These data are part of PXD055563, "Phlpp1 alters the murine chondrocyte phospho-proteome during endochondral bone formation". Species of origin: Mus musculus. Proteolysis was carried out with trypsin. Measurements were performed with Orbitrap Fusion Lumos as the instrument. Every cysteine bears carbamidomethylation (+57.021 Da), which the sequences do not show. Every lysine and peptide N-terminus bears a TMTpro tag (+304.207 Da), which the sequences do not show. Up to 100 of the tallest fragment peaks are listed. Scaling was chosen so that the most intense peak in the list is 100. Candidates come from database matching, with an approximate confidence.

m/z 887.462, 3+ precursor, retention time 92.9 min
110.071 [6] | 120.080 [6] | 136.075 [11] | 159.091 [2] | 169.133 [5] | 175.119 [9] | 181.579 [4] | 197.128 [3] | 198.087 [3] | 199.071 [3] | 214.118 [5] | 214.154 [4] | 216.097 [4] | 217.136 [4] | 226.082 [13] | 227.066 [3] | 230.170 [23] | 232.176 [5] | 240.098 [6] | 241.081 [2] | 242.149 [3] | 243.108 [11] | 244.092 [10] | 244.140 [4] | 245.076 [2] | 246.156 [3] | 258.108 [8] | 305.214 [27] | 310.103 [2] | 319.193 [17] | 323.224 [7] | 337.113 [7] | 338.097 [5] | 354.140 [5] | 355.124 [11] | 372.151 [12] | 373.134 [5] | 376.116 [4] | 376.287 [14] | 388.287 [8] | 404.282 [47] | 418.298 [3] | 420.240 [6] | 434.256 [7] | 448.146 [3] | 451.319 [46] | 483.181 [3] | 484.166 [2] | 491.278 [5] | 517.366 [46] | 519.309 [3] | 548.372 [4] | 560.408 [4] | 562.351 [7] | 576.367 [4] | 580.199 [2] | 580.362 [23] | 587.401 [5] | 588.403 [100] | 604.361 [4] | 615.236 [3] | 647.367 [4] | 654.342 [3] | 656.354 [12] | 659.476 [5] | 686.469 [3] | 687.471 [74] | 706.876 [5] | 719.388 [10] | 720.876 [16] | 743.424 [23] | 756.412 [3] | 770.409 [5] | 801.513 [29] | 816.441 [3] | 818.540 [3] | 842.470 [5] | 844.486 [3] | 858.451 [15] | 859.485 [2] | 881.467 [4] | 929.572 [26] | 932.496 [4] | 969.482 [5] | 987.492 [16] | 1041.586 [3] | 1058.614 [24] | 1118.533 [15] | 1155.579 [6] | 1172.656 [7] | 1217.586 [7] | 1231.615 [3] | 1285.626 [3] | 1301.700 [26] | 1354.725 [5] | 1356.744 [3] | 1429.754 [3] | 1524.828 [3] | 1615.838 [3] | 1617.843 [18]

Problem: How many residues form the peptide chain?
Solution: Length: 17 residues.

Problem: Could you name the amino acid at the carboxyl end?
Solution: Lysine, written K.

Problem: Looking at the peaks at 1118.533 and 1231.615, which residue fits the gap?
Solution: That is a gap of 113.082, so it matches leucine or isoleucine (L/I) (residue mass 113.084).

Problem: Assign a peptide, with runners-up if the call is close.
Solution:
- VLAVNQENEQLMEDYEK	99%

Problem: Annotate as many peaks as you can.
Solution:
136.08 Y immonium
214.12 int(VN)
214.15 int(QL-CO)
216.10 int(EN-CO)
226.08 int(EN-H2O)
227.07 int(ED-H2O)
240.10 int(QE-H2O)
242.15 int(QL)
243.11 int(NQ)
244.09 int(EN)
245.08 int(ED)
258.11 int(QE)
305.21 tag ion
354.14 int(NQE-H2O)
355.12 int(ENE-H2O)
372.15 int(NQE)
373.13 int(ENE)
376.12 int(MED)
376.29 a1+
404.28 b1+
451.32 y1+
517.37 b2+
560.41 a3+
562.35 y2-H2O+
580.36 y2+
588.40 b3+
659.48 a4+
687.47 b4+
743.42 y3+
801.51 b5+
858.45 y4+
929.57 b6+
969.48 y5-H2O+
987.49 y5+
1041.59 b7-NH3+
1058.61 b7+
1118.53 y6+
1172.66 b8+
1231.62 y7+
1301.70 b9+
1429.75 b10+
1524.83 b11-H2O+

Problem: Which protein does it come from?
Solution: Alpha-actinin-1 (Actn1, Q7TPR4), residues 265 to 281.

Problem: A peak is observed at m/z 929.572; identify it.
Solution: m/z 929.572, ion b6+, the first 6 residues (VLAVNQ), charge 1+.